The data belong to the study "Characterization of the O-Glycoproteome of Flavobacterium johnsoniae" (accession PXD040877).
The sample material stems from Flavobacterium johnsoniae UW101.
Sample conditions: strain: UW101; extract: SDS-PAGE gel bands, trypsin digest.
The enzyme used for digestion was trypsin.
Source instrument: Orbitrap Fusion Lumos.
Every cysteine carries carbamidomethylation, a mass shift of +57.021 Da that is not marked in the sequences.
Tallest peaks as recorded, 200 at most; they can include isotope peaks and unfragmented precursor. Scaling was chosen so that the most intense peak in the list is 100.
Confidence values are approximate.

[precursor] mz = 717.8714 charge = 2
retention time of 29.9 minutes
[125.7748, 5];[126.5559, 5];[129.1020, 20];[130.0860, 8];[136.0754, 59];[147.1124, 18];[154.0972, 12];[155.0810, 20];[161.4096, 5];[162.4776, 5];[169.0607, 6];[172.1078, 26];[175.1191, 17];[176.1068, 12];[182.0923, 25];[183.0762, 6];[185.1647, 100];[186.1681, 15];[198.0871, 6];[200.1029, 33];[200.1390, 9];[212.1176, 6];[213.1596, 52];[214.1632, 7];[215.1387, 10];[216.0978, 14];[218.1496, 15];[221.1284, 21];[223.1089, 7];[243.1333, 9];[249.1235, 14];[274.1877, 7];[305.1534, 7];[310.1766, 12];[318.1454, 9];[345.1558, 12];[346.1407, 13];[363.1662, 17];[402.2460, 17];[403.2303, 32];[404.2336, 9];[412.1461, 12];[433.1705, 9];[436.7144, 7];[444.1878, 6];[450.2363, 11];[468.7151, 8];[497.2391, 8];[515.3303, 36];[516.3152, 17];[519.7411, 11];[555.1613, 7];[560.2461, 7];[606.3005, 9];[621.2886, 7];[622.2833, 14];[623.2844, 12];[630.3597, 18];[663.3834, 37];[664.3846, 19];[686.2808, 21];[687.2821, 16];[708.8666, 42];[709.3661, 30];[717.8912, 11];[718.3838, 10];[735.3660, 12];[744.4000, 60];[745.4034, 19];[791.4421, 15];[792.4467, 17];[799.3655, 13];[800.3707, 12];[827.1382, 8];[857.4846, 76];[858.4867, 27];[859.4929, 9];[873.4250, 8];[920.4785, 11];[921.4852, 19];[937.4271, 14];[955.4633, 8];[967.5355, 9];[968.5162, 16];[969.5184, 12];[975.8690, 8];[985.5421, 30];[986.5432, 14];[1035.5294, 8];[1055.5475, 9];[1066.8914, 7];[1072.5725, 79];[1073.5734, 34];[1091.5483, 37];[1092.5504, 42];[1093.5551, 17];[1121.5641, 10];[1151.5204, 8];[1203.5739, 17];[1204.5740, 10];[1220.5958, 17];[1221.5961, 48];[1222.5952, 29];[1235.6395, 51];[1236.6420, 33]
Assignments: 175.1191 (y1 +R), 274.1877 (y2 +V), 402.2460 (y3 +Q), 515.3303 (y4 +I), 630.3597 (y5 +D), 744.4000 (y6 +N), 857.4846 (y7 +L), 985.5421 (y8 +Q), 1072.5725 (y9 +S), 1235.6395 (y10 +Y), 200.1029 (b2 +QA), 363.1662 (b3 +Y), 967.5355 (y8-H2O), 968.5162 (y8-NH3), 1055.5475 (y9-NH3), 182.0923 (b2-H2O), 183.0762 (b2-NH3), 345.1558 (b3-H2O), 346.1407 (b3-NH3), 433.1705 (b4-NH3), 560.2461 (b5-H2O), 172.1078 (a2), 708.8666 (precursor-H2O++), 198.0871 (internal-SQ-H2O), 216.0978 (internal-SQ), 136.0754 (Imm-Y), 709.3661 (precursor-H2O++ 13C), 745.4034 (y6 13C), 858.4867 (y7 13C), 859.4929 (y7 13C2), 969.5184 (y8-NH3 13C), 986.5432 (y8 13C), 1073.5734 (y9 13C), 1236.6420 (y10 13C)
Best hit: QAYSQLNDIQVR (very high)
Modifications: none | Chemical formula: C61H99N19O21 | Calculated monoisotopic mass: 1433.7263 Da | Intensity explained: 45% | Backbone bonds with an ion: 10 of 11 | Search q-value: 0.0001 | Source protein: DUF5977 domain-containing protein (Fjoh_2055, A5FI79) | Location: 192-203 | Neutral mass: 1433.728 Da | Order not shown by the fragments: Q1-A2